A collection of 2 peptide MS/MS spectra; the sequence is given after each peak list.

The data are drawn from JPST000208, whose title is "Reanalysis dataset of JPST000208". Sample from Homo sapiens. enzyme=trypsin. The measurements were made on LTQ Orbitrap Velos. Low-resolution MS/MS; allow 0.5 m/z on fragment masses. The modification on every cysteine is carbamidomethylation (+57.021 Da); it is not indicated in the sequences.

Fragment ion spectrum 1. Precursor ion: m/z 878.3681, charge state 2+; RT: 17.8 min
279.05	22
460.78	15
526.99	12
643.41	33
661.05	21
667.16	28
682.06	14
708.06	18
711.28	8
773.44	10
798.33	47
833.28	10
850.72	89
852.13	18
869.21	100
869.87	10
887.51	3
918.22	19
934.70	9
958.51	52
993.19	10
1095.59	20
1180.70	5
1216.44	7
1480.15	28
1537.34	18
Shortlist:
* DPPAENSSAPEAEQGGAE (fairly high, 90%)
Modifications: none; Chemical formula: C70H106N20O33; Source protein: Y-box-binding protein 1 (YBX1, P67809)
Fragment matches: 460.78: y5; 661.05: y7; 711.28: b7; 798.33: b8; 852.13: b9-NH3; 887.51: y9; 958.51: y10; 1095.59: b11; 1537.34: b16

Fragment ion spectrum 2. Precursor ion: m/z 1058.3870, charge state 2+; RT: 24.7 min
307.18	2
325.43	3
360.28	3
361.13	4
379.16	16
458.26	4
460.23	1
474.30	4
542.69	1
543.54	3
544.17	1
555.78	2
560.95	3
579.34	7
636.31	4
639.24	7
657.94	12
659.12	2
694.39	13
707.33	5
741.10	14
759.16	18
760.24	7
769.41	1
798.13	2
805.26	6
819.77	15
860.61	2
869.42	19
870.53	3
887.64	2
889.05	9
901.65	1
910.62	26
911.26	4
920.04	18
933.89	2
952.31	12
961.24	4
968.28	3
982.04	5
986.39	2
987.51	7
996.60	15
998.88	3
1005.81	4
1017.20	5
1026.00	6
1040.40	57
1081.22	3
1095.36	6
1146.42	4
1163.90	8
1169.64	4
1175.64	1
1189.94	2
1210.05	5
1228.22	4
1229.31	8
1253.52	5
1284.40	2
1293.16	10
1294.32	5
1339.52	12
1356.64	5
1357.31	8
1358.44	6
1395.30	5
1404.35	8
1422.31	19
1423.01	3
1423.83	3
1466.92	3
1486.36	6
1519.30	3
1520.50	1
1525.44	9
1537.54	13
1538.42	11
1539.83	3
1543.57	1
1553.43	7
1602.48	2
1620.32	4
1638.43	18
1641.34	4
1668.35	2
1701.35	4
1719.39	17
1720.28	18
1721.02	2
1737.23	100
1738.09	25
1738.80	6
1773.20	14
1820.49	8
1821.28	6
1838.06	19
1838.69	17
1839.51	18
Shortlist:
* SGPTDDGEEEM(ox)EEDTVTN(deam)GS (fairly high, 95%)
Modifications: oxidation on M11 and deamidation on N18; Chemical formula: C80H122N20O45S; Source protein: U2 small nuclear ribonucleoprotein A' (SNRPA1, P09661)
Fragment matches: 361.13: y4-H2O; 379.16: y4; 458.26: b5; 579.34: y6; 694.39: y7; 741.10: b8-H2O; 759.16: b8; 760.24: b8 13C; 805.26: y8-H2O; 952.31: y9; 1017.20: b10; 1081.22: y10-H2O; 1146.42: b11-H2O; 1293.16: b12; 1294.32: b12 13C; 1339.52: y12-H2O; 1357.31: y12; 1358.44: y12 13C; 1404.35: b13-H2O; 1422.31: b13; 1486.36: y13; 1519.30: b14-H2O; 1520.50: b14-H2O 13C; 1525.44: y14-H2O; 1537.54: b14; 1538.42: b14 13C; 1638.43: b15; 1719.39: b16-H2O; 1720.28: b16-H2O 13C; 1737.23: b16; 1738.09: b16 13C; 1820.49: b17-H2O; 1838.69: b17; 1839.51: b17 13C